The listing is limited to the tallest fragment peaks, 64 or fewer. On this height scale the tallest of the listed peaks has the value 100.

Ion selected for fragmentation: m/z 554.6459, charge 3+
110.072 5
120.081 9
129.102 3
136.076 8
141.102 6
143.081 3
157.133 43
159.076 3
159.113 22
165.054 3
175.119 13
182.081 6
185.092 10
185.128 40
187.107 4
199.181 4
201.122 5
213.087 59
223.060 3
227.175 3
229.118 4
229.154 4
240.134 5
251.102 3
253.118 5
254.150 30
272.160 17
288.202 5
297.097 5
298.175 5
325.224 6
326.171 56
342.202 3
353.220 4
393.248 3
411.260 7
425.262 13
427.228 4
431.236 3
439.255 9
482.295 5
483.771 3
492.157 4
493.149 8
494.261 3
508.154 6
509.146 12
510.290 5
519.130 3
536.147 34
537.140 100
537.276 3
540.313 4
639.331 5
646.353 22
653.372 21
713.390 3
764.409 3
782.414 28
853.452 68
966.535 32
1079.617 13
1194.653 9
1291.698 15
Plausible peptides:
1. LASVPDLLAEVEHLR (confident, 99%)
Modified residues: none | Theoretical neutral mass: 1660.9148 Da | Explained intensity: 69% | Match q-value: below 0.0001 | Protein match: GM14169p (Mad1, Q95S25) | Organism: Drosophila melanogaster | Precursor neutral mass: 1660.916 Da | Order not shown by the fragments: L1-A2, V11-E12
Annotated peaks: 110.072: immonium H, 157.133: a2, 159.076: internal AS, 159.113: internal SV-28, 175.119: y1, 185.092: internal PD-28, 185.128: b2, 187.107: internal SV, 199.181: internal LL-28, 201.122: internal DL-28, 213.087: internal PD, 227.175: internal LL, 229.118: internal DL, 254.150: b3-18, 272.160: b3, 288.202: y2, 326.171: internal PDL, 342.202: internal DLL, 353.220: b4-18, 425.262: y3, 427.228: y7^2+, 439.255: internal PDLL, 483.771: y8^2+, 510.290: internal PDLLA, 537.276: y4-17, 540.313: y9^2+, 639.331: internal PDLLAE, 646.353: y11^2+, 653.372: y5, 764.409: y6-18, 782.414: y6, 853.452: y7, 966.535: y8, 1079.617: y9, 1194.653: y10, 1291.698: y11

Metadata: The sample was taken from Drosophila melanogaster. Cleaved with trypsin. Mass spectrometer: Q Exactive. Fragmentation method: HCD.